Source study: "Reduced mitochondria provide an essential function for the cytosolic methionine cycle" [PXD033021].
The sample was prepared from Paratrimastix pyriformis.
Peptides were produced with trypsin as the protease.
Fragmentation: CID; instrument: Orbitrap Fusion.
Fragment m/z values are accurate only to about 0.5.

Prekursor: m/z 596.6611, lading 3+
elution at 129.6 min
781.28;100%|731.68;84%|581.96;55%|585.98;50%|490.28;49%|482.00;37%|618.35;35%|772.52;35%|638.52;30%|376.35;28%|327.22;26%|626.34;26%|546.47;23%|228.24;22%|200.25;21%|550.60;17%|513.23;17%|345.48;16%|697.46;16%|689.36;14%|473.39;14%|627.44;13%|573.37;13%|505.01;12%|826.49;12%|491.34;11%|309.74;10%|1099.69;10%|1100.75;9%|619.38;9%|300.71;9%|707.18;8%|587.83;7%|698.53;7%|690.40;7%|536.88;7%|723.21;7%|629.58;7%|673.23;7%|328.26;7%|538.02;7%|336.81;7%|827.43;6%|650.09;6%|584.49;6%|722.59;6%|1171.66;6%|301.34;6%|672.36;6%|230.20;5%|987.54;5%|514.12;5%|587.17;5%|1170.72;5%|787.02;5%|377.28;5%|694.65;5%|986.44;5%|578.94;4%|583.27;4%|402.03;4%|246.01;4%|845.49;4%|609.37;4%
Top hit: NIVWIAEC(+57.02)IAQNK(+229.16)
Estimated probability: 99%
Molecular formula: C77[13C]4H131N20[15N]O22S | Theoretical neutral mass: 1786.9603 Da | Precursor error: +0.7 ppm | Cleavages seen: 11 of 12 | Protein: V-type proton ATPase subunit (PAPYR_3653, A0ABQ8UM46) | Residues: 369-381 | Protein's organism: Paratrimastix pyriformis | Order not fixed by the main ion series: N1-I2
Peak assignments:
781.28;100% = y(11)++|731.68;84% = y(10)++|581.96;55% = y(8)++|585.98;50% = b(10)++|490.28;49% = y(2)|482.00;37% = y(6)++|618.35;35% = y(3)|772.52;35% = unknown|638.52;30% = y(9)++|376.35;28% = y(1)|327.22;26% = b(3)|626.34;26% = b(5)|546.47;23% = y(7)++|228.24;22% = b(2)|200.25;21% = unknown|550.60;17% = b(9)++|513.23;17% = b(4)|345.48;16% = y(4)++|697.46;16% = b(6)|689.36;14% = y(4)|473.39;14% = y(2)-NH3 or y(6)-NH3++|627.44;13% = b(5) isotope|573.37;13% = unknown|505.01;12% = unknown|826.49;12% = b(7)|491.34;11% = y(2) isotope|309.74;10% = y(3)++|1099.69;10% = b(9)|1100.75;9% = unknown|619.38;9% = y(3) isotope|300.71;9% = unknown|707.18;8% = b(12)++|587.83;7% = unknown|698.53;7% = b(6) isotope|690.40;7% = y(4) isotope|536.88;7% = unknown|723.21;7% = unknown|629.58;7% = unknown|673.23;7% = unknown|328.26;7% = unknown|538.02;7% = unknown|336.81;7% = unknown|827.43;6% = b(7) isotope|650.09;6% = unknown|584.49;6% = unknown|722.59;6% = unknown|1171.66;6% = unknown|301.34;6% = unknown|672.36;6% = y(4)-NH3|230.20;5% = unknown|987.54;5% = unknown|514.12;5% = b(4) isotope|587.17;5% = unknown|1170.72;5% = b(10)|787.02;5% = unknown|377.28;5% = y(1) isotope|694.65;5% = unknown|986.44;5% = b(8)|578.94;4% = unknown|583.27;4% = unknown|402.03;4% = unknown|246.01;4% = unknown|845.49;4% = unknown|609.37;4% = b(5)-NH3